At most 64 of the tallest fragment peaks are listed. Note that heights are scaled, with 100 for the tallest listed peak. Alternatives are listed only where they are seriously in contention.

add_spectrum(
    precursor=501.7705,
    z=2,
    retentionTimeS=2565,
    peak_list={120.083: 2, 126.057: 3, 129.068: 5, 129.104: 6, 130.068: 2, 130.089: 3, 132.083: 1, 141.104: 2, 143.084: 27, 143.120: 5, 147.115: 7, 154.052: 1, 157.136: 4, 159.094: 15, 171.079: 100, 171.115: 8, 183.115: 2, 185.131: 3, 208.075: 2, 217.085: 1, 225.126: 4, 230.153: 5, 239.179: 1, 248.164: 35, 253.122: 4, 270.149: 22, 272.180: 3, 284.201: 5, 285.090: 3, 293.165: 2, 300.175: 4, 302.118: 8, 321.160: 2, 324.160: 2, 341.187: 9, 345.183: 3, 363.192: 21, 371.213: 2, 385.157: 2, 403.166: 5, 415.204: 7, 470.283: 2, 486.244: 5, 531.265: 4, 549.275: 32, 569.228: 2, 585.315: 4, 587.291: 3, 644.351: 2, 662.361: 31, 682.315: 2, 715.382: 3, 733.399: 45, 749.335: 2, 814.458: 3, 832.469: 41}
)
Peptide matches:
1. [+42.0106]-QVALWDTK: confident, 99%
Modified residues: acetylation on the N-terminus
Molecular formula: C46H71N11O14
Monoisotopic mass: 1001.5182 Da
From protein: Coronin-1A (CORO1A, P31146)
Matched peaks: 129.104 = y1-H2O, 130.089 = y1-NH3, 143.084 = a1, 143.120 = internal VA-CO, 147.115 = y1, 157.136 = internal AL-CO, 159.094 = imm. W, 171.079 = b1, 171.115 = internal VA, 185.131 = internal AL, 217.085 = internal DT, 230.153 = y2-H2O, 248.164 = y2, 253.122 = b2-NH3, 270.149 = b2, 272.180 = internal LW-CO, 284.201 = internal VAL, 300.175 = internal LW, 302.118 = internal WD, 324.160 = b3-NH3, 341.187 = b3, 345.183 = y3-H2O, 363.192 = y3, 371.213 = internal ALW, 385.157 = internal WDT-H2O, 403.166 = internal WDT, 415.204 = internal LWD, 470.283 = internal VALW, 486.244 = internal ALWD, 531.265 = y4-H2O, 549.275 = y4, 644.351 = y5-H2O, 662.361 = y5, 715.382 = y6-H2O, 733.399 = y6, 814.458 = y7-H2O, 832.469 = y7

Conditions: Derived from Homo sapiens. The digestion used trypsin. Precursors were fragmented using HCD.